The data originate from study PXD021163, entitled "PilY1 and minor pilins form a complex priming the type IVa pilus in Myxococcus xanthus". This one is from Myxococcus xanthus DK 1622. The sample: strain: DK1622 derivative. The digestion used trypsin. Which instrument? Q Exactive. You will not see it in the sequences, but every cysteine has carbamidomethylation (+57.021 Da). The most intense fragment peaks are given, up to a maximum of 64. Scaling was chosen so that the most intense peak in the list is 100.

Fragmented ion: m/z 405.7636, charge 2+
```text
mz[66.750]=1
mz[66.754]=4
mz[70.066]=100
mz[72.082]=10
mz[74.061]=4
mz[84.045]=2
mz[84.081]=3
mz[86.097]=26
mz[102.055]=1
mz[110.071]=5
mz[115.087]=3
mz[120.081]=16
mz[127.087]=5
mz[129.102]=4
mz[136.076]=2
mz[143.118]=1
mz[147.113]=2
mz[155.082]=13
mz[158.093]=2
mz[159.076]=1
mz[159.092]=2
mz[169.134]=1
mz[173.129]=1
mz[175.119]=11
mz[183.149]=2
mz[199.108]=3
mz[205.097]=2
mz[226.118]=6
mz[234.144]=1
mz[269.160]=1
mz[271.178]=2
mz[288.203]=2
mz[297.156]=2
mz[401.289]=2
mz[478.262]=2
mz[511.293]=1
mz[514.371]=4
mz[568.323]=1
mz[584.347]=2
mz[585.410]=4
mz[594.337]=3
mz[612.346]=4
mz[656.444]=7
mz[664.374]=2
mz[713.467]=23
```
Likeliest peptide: PGAALLLR, 99%
PTMs: none; Calculated monoisotopic mass: 809.5123 Da; Matched intensity: 70%; Cleavages seen: 7 of 7; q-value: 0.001; Protein: Protease DO family protein (MXAN_0934, Q1DDS8); Protein's organism: Myxococcus xanthus; Order not shown by the fragments: none
Peak assignments: 70.066 -> imm P; 86.097 -> imm L/I; 127.087 -> a2; 155.082 -> b2; 158.093 -> y1-NH3; 175.119 -> y1; 226.118 -> b3; 269.160 -> a4; 271.178 -> y2-NH3; 288.203 -> y2; 297.156 -> b4; 401.289 -> y3; 514.371 -> y4; 585.410 -> y5; 656.444 -> y6; 713.467 -> y7